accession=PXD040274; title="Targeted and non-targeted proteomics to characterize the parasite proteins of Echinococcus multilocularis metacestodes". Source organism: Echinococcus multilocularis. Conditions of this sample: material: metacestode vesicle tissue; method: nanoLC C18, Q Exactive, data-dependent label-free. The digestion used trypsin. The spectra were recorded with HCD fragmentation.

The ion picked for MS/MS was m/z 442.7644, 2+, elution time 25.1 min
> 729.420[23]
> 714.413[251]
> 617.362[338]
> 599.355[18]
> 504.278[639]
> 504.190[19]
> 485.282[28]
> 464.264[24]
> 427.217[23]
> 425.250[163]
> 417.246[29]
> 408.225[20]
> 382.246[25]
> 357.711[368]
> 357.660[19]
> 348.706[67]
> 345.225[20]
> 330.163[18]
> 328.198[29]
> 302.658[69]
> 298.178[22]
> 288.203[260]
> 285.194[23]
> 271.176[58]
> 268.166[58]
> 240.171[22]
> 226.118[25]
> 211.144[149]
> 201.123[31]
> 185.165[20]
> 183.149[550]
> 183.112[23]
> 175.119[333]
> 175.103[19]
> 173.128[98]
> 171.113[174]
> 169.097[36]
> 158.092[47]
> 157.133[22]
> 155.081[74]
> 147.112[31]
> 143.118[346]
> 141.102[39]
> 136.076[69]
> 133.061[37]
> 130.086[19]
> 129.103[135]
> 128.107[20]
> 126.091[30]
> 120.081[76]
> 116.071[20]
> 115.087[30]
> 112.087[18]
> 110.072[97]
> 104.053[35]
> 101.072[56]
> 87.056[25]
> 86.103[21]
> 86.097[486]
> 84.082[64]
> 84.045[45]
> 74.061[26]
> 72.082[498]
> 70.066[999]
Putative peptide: VAPLSELR
Chance of being right: 0.99
Elemental formula: C39H69N11O12 | Calculated mass: 883.5127 Da | Mass error: +1.7 ppm | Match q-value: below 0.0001 | Protein: ES1 protein mitochondrial (EmuJ_000999800, A0A068YBX1) | Location: 104-111 | Taxon: Echinococcus multilocularis | Precursor neutral mass: 883.514 Da | Order taken from the database: V1-A2
Peaks accounted for: 175.119 [y(1)], 288.203 [y(2)], 417.246 [y(3)], 504.278 [y(4)], 617.362 [y(5)], 714.413 [y(6)], 357.711 [y(6)^2], 171.113 [b(2)], 268.166 [b(3)], 158.092 [y(1)-NH3], 271.176 [y(2)-NH3], 599.355 [y(5)-H2O], 348.706 [y(6)-H2O^2], 143.118 [a(2)], 240.171 [a(3)], 141.102 [int AP-CO], 169.097 [int AP], 173.128 [int LS-CO], 183.112 [int LS-H2O], 183.149 [int PL-CO], 201.123 [int LS], 211.144 [int PL], 298.178 [int PLS], 427.217 [int PLSE], 70.066 [imm. P], 72.082 [imm. V], 84.045 [imm. E-H2O], 86.097 [imm. L/I], 112.087 [imm. R-NH3]